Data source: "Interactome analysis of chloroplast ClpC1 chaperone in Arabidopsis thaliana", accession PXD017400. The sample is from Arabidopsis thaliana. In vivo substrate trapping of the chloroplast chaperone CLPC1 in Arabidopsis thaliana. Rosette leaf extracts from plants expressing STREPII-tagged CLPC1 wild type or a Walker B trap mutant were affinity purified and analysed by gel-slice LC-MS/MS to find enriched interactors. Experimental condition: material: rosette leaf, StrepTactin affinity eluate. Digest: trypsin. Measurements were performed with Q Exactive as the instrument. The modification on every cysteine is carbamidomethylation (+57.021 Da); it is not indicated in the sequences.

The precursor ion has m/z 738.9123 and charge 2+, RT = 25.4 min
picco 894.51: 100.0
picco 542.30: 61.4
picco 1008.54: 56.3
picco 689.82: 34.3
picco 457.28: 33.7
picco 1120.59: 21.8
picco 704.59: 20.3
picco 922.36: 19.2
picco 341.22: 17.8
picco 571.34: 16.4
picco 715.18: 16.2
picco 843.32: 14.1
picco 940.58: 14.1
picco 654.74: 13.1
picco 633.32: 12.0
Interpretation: LQVQNPAALPSNPK (prob. 0.90)
Modified residues: none
Precursor error: +0.3 ppm
Residues whose order the peaks leave open: L1-V3, P6-L9, P10-K14
Explained peaks: {"y9": 894.51, "y5": 542.30, "y10": 1008.54, "b3": 341.22}